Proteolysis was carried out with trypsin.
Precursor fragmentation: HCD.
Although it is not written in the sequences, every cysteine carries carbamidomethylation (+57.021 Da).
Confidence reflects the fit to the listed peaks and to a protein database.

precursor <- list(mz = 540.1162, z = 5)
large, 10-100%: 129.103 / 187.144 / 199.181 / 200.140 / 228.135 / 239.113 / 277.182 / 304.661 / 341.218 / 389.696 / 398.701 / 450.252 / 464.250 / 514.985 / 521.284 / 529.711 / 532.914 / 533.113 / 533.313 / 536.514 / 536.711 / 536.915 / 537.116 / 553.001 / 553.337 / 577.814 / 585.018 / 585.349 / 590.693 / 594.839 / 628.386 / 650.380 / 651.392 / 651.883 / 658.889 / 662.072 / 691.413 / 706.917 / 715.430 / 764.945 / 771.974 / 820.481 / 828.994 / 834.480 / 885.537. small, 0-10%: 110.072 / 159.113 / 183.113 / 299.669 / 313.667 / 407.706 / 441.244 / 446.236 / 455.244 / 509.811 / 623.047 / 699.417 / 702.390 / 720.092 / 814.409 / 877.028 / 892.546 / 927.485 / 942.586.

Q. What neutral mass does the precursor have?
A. 2695.545 Da = 5 × (m/z − 1.00728).

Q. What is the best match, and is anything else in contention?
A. THKTASSTLLNILFRFGQKHRLK (confident)

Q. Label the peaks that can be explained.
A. 110.072 H immonium; 129.103 y_1-H2O; 200.140 y_3-NH3^2+; 228.135 internal LN; 239.113 b_2; 277.182 y_4^2+; 304.661 b_6-H2O^2+; 313.667 b_6^2+; 341.218 internal LLN; 398.701 b_8-H2O^2+; 407.706 b_8^2+; 450.252 b_4-H2O; 455.244 b_9-H2O^2+; 464.250 b_9^2+; 514.985 y_12^3+; 521.284 b_5-H2O; 536.514 precursor-H2O^5+; 536.711 precursor-NH3^5+; 536.915 precursor-NH3^5+ isotope; 537.116 precursor-NH3^5+ 2nd isotope; 553.001 y_13^3+; 553.337 y_13^3+ isotope; 577.814 b_11^2+; 585.349 y_9^2+; 590.693 y_14^3+; 628.386 y_15^3+; 650.380 y_10-NH3^2+; 658.889 y_10^2+; 662.072 y_16^3+; 706.917 y_11-NH3^2+; 715.430 y_11^2+; 720.092 y_18^3+; 771.974 y_12^2+; 814.409 b_8; 820.481 y_13-NH3^2+; 828.994 y_13^2+; 877.028 y_14-NH3^2+; 885.537 y_14^2+; 927.485 b_9